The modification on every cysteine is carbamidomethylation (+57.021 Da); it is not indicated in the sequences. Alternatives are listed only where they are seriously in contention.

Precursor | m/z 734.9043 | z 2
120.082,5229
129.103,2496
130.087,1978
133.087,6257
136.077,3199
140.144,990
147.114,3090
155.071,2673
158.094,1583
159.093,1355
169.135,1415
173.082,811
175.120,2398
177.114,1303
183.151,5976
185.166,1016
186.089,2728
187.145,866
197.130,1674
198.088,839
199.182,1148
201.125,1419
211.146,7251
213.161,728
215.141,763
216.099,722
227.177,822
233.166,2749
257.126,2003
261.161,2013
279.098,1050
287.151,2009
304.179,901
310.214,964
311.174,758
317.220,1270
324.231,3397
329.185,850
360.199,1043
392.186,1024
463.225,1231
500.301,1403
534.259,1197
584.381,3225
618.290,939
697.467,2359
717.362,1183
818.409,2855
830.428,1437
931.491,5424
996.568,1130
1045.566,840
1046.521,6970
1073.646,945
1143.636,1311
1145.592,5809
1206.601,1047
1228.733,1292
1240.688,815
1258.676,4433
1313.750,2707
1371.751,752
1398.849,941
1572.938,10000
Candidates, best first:
1) PLLVDLTVEEGQR | 99%
Modifications: none | Molecular formula: C64H109N17O22 | Error: +0.5 ppm | Intensity explained: 35% | Bonds covered: 10 of 12 | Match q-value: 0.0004
Assignments: 158.094 (y1-NH3) | 175.120 (y1) | 183.151 (a2) | 211.146 (b2) | 324.231 (b3) | 360.199 (y3) | 618.290 (y5) | 717.362 (y6) | 818.409 (y7) | 931.491 (y8) | 1046.521 (y9) | 1145.592 (y10) | 1258.676 (y11) | 1371.751 (y12)

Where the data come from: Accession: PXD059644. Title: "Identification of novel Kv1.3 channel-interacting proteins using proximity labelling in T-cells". Biological source: Homo sapiens. Recorded for this sample: strain: Jurkat clone E6-1; material: cells; medium: RPMI-1640 with 10% FBS. Protein digestion was performed with trypsin. For these measurements the instrument was Q Exactive. Fragment peaks have been charge-reduced to 1+ wherever their charge could be determined.